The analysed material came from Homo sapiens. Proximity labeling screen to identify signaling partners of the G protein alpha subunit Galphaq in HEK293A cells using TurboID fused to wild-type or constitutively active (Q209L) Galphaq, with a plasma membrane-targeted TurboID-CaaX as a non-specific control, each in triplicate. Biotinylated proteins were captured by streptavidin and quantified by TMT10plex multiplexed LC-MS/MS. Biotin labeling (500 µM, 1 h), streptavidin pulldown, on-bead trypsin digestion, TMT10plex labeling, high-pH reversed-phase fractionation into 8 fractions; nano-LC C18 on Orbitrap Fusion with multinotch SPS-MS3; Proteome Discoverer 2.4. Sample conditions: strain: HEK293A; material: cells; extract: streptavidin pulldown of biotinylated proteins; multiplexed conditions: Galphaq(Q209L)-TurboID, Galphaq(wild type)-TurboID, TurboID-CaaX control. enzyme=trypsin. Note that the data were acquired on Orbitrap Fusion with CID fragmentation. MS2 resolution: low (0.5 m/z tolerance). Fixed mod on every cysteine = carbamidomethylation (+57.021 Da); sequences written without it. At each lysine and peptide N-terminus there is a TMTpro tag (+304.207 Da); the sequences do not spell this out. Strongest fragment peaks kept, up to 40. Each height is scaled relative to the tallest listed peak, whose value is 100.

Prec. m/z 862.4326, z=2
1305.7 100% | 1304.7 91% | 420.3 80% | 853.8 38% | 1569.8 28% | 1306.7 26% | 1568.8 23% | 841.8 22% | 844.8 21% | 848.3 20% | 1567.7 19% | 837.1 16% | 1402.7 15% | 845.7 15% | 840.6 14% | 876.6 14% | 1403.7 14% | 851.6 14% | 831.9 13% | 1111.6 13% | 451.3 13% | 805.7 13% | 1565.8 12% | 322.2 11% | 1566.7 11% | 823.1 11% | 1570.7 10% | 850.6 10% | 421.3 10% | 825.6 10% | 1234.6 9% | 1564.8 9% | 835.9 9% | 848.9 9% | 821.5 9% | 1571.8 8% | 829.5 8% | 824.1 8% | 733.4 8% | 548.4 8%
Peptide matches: unidentified
Measured neutral mass: 1722.851 Da